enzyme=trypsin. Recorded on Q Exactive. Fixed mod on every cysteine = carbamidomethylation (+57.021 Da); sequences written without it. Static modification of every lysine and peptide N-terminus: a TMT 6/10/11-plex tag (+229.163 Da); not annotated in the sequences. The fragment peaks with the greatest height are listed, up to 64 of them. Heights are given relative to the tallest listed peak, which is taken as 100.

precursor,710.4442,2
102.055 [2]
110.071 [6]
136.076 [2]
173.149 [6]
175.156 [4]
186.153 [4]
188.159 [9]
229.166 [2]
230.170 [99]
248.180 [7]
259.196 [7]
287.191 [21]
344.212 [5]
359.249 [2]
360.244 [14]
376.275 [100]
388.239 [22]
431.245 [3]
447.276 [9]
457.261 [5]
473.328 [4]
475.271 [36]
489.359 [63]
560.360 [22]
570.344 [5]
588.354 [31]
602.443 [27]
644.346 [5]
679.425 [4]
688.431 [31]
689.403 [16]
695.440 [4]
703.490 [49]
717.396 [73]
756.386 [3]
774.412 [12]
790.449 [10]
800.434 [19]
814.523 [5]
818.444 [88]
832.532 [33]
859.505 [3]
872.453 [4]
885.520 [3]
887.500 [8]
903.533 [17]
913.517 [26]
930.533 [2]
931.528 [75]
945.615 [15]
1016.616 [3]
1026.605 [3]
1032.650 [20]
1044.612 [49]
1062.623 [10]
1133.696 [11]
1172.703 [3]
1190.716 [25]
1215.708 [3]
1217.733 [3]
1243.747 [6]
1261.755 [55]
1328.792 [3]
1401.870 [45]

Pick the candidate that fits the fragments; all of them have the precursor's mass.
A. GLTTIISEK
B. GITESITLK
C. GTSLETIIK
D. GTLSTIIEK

Result: C, GTSLETIIK. Matched b and y ions by option: 4 for A, 8 for B, 16 for C and 9 for D.

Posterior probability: 99%
Ion assignments: [(376.275, "y1"), (489.359, "y2"), (602.443, "y3"), (703.490, "y4"), (832.532, "y5"), (945.615, "y6"), (1032.650, "y7"), (1133.696, "y8"), (287.191, "b1"), (388.239, "b2"), (475.271, "b3"), (588.354, "b4"), (717.396, "b5"), (818.444, "b6"), (931.528, "b7"), (1044.612, "b8"), (359.249, "y1-NH3"), (814.523, "y5-H2O"), (457.261, "b3-H2O"), (570.344, "b4-H2O"), (800.434, "b6-H2O"), (913.517, "b7-H2O"), (1026.605, "b8-H2O"), (259.196, "a1"), (360.244, "a2"), (447.276, "a3"), (560.360, "a4"), (689.403, "a5"), (790.449, "a6"), (903.533, "a7"), (1016.616, "a8"), (102.055, "immonium E"), (230.170, "intact tag")]